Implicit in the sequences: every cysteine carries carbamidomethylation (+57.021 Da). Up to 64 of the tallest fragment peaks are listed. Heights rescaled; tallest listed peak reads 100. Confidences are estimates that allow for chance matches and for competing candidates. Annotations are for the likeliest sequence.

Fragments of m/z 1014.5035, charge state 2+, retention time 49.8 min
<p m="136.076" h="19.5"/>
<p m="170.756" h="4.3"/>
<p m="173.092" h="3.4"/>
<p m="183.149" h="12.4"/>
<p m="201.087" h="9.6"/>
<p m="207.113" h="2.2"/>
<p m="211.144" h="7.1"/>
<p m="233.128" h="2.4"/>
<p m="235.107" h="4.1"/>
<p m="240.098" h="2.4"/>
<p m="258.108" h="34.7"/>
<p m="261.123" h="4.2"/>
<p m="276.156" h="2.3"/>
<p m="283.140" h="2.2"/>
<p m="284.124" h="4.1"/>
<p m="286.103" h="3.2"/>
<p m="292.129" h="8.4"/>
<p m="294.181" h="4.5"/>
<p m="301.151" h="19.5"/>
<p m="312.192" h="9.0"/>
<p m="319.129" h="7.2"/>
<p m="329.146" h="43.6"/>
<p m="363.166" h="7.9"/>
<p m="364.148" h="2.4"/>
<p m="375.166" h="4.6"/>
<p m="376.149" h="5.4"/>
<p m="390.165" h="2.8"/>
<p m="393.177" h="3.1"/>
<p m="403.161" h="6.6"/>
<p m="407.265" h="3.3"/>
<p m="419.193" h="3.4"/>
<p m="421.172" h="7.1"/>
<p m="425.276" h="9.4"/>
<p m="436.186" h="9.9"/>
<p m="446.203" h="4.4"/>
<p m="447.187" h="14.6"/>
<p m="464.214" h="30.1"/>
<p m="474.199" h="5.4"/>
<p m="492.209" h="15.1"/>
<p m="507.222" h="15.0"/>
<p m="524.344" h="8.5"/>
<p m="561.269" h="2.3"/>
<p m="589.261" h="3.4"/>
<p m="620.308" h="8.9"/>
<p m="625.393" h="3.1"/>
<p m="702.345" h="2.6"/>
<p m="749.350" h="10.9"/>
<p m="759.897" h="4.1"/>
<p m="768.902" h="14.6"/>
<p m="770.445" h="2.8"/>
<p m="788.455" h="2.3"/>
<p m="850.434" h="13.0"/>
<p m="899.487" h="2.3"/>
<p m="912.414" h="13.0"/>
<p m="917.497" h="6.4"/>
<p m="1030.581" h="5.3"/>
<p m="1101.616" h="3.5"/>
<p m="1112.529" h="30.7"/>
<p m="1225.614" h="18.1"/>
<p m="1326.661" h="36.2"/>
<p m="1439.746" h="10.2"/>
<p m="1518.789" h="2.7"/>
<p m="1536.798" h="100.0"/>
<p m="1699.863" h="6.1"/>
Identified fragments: {"y(2) +EK": 276.156, "y(3) +C": 436.186, "y(4) +A": 507.222, "y(5) +I": 620.308, "y(6) +E": 749.350, "y(7) +Y": 912.414, "y(9) +VT": 1112.529, "y(10) +L": 1225.614, "y(11) +T": 1326.661, "y(12) +I": 1439.746, "y(13) +P": 1536.798, "y(13)++": 768.902, "y(14) +Y": 1699.863, "y(14)++": 850.434, "b(2) +AE": 201.087, "b(3) +G": 258.108, "b(4) +A": 329.146, "b(5) +Y": 492.209, "b(6) +P": 589.261, "b(7) +I": 702.345, "y(13)-H2O": 1518.789, "y(13)-H2O++": 759.897, "b(3)-H2O": 240.098, "b(5)-H2O": 474.199, "a(2)": 173.092, "a(4)": 301.151, "a(5)": 464.214, "a(6)": 561.269, "int PI-CO": 183.149, "int AY-CO": 207.113, "int PI": 211.144, "int YP-CO": 233.128, "int AY": 235.107, "int YP": 261.123, "int GAY": 292.129, "int PIT-H2O": 294.181, "int PIT": 312.192, "int EGAY": 421.172, "int PITL": 425.276, "int PITLV": 524.344, "int PITLVT": 625.393, "Imm-Y": 136.076}
Possible sequences: {"AEGAYPITLVTYEIACEK": 0.99}
Formula: C91H142N20O30S; Theoretical neutral mass: 2026.9921 Da; Share of listed intensity explained: 85%; Protein: Phosphate-binding protein (pstS, A0ABY3H6U9); Measured neutral mass: 2026.992 Da; Order not shown by the fragments: A1-E2, V10-T11, E17-K18

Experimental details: Cleaved with trypsin. The peptide ions were fragmented by HCD; the mass spectrometer was Orbitrap Exploris 480.